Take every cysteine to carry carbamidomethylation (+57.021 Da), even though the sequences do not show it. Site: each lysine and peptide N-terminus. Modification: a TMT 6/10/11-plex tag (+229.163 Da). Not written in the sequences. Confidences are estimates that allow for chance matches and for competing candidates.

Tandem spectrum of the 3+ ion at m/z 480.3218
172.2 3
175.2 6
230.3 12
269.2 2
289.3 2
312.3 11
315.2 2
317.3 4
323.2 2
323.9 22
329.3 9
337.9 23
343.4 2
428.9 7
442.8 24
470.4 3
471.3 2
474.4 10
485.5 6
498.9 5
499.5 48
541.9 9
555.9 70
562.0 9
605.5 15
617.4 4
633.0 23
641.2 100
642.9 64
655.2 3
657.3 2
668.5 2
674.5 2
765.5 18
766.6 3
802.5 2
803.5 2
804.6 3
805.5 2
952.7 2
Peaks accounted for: 175.2: y1 +R, 329.3: y3 +PG, 668.5: y6 +LLI, 765.5: y7 +P, 562.0: y8 2+ +K, 317.3: b1 +S, 674.5: b2 +K, 337.9: b2 2+, 442.8: b4 2+ +PL, 499.5: b5 2+ +L, 555.9: b6 2+ +I, 633.0: b8 2+ +PG, 312.3: y3-NH3, 269.2: y5-H2O 2+, 474.4: precursor-H2O 3+, 766.6: y7 iso1
Hits:
- SKPLLIPGR	99%
PTMs: only the fixed ones; Molecular formula: C61[13C]8H121N15[15N]2O15; Monoisotopic mass: 1437.9437 Da; Error: -0.1 ppm; Bond coverage: 7 of 8; Observed mass: 1437.944 Da

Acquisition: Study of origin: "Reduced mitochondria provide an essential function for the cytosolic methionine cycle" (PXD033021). Source species: Paratrimastix pyriformis. Recorded for this sample: material: cells; tmt channels: differential centrifugation subcellular fractions (LOPIT). Protease for the digest: trypsin. Setup: Orbitrap Fusion, CID. Fragment m/z values are accurate only to about 0.5.